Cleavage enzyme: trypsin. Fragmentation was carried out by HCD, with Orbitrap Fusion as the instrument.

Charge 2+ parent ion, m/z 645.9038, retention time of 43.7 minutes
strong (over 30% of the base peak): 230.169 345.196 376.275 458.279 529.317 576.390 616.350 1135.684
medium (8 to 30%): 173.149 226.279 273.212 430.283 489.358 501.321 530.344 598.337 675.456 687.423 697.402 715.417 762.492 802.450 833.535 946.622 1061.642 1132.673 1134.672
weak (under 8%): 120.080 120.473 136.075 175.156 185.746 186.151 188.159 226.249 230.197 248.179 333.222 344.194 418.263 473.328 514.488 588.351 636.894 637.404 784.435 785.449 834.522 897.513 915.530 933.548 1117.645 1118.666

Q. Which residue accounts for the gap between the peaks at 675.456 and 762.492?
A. gap=87.036; residue=serine (S); residue mass=87.032

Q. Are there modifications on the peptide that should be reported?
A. Yes, it has a TMT 6/10/11-plex tag on the N-terminus and a TMT 6/10/11-plex tag on K8.

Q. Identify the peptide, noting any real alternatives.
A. (tmt)-DLASVSLK(tmt) 0.99

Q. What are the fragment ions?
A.
* 376.275 = y(1)+ +K(tmt)
* 489.358 = y(2)+ +L
* 576.390 = y(3)+ +S
* 675.456 = y(4)+ +V
* 762.492 = y(5)+ +S
* 833.535 = y(6)+ +A
* 946.622 = y(7)+ +L
* 345.196 = b(1)+ +(tmt)-D
* 458.279 = b(2)+ +L
* 529.317 = b(3)+ +A
* 616.350 = b(4)+ +S
* 715.417 = b(5)+ +V
* 802.450 = b(6)+ +S
* 915.530 = b(7)+ +L
* 598.337 = b(4)-H2O+
* 697.402 = b(5)-H2O+
* 784.435 = b(6)-H2O+
* 897.513 = b(7)-H2O+
* 430.283 = a(2)+
* 501.321 = a(3)+
* 588.351 = a(4)+
* 687.423 = a(5)+
* 636.894 = precursor-H2O++
* 230.169 = tag ion